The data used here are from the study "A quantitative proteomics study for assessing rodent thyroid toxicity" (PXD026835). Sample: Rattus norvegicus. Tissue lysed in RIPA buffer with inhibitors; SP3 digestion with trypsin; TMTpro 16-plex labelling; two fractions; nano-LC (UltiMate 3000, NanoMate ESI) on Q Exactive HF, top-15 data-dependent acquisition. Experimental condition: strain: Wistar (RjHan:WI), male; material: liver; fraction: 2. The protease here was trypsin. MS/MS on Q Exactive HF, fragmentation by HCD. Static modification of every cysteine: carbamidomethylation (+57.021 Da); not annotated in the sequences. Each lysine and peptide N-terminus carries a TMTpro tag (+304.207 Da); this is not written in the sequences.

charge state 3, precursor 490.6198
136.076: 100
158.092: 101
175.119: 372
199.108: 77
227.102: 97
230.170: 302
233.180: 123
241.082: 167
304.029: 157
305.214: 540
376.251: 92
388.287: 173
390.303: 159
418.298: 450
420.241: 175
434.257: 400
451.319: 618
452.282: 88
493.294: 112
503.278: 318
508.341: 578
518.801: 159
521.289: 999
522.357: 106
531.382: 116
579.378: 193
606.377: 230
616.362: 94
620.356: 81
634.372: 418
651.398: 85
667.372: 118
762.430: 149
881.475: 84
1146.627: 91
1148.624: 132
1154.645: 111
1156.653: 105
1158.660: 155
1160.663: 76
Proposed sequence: ESLQEAGK - 99%
Mods: only the fixed ones | Calculated monoisotopic mass: 1468.8383 Da | Precursor mass error: -0.5 ppm | Matched intensity: 55% | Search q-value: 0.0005 | Organism: Rattus norvegicus
Fragment assignments: intact tag at 305.214, b(1) at 434.257, y(1) at 451.319, a(2) at 493.294, b(2)-H2O at 503.278, y(2) at 508.341, y(7)++ at 518.801, b(2) at 521.289, y(3) at 579.378, a(3) at 606.377, b(3)-H2O at 616.362, b(3) at 634.372, b(4) at 762.430